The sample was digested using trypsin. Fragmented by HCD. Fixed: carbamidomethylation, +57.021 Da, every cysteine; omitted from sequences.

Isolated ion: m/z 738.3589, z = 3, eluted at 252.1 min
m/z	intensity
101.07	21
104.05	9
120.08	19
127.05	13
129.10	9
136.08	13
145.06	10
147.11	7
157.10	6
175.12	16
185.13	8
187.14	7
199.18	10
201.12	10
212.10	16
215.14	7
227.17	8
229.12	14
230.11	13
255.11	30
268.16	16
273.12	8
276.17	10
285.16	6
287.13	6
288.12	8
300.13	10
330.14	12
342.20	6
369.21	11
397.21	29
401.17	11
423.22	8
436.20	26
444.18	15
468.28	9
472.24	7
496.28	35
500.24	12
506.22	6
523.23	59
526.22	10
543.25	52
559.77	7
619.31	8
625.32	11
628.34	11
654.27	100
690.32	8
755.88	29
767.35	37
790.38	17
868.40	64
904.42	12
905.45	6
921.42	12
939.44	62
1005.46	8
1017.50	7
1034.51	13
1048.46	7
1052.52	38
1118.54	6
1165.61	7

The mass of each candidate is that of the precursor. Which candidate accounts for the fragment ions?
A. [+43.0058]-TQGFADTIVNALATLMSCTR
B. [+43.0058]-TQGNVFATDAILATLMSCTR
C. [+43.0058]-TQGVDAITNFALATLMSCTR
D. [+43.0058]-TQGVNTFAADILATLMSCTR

Which one? B, [+43.0058]-TQGNVFATDAILATLMSCTR. Matched b and y ions: 13 for A, 17 for B, 12 for C and 15 for D.

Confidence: confident
Interpreted peaks: 101.07 [imm(Q)]; 104.05 [imm(M)]; 120.08 [imm(F)]; 145.06 [b1]; 175.12 [y1]; 185.13 [internal AI]; 187.14 [internal TL-CO]; 199.18 [internal IL-CO]; 215.14 [internal TL]; 227.17 [internal IL]; 255.11 [b2-H2O]; 273.12 [b2]; 276.17 [y2]; 288.12 [internal ATD]; 300.13 [internal QGN]; 330.14 [b3]; 436.20 [y3]; 444.18 [b4]; 523.23 [y4]; 526.22 [b5-NH3]; 543.25 [b5]; 654.27 [y5]; 690.32 [b6]; 767.35 [y6]; 868.40 [y7]; 921.42 [y8-H2O]; 939.44 [y8]; 1034.51 [y9-H2O]; 1048.46 [b10]; 1052.52 [y9]; 1165.61 [y10]